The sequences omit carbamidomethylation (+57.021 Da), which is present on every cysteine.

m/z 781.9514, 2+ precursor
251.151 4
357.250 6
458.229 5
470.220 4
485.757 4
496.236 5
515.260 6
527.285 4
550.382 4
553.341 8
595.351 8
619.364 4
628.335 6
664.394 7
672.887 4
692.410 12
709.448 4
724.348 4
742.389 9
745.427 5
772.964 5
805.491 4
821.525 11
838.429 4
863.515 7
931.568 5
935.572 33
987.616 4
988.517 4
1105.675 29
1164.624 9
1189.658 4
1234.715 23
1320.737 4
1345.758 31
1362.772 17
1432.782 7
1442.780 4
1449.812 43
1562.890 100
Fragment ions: 251.151 = HL internal | 357.250 = y3 | 458.229 = b4 | 553.341 = y10^2 | 595.351 = y5 | 628.335 = b6 | 672.887 = y12-H2O^2 | 821.525 = y7 | 838.429 = b8-NH3 | 935.572 = y8 | 1105.675 = y10 | 1234.715 = y11 | 1345.758 = y12-NH3 | 1362.772 = y12 | 1432.782 = y13-NH3 | 1449.812 = y13 | 1562.890 = parent
Best candidate: LSQEGINILTHLPK - secure
Mass error: +3.5 ppm
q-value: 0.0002
Taxon: Homo sapiens

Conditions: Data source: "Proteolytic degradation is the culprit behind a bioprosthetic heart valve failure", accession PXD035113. The sample material stems from Homo sapiens. Leaflet tissue homogenised in T-PER with protease inhibitors, acetone precipitation, urea, DTT/iodoacetamide, trypsin digestion, C18 ZipTip desalting; nanoUHPLC C18 (Bruker Fifteen column), timsTOF Pro DDA-PASEF, positive mode. Peptides were generated by digestion with trypsin.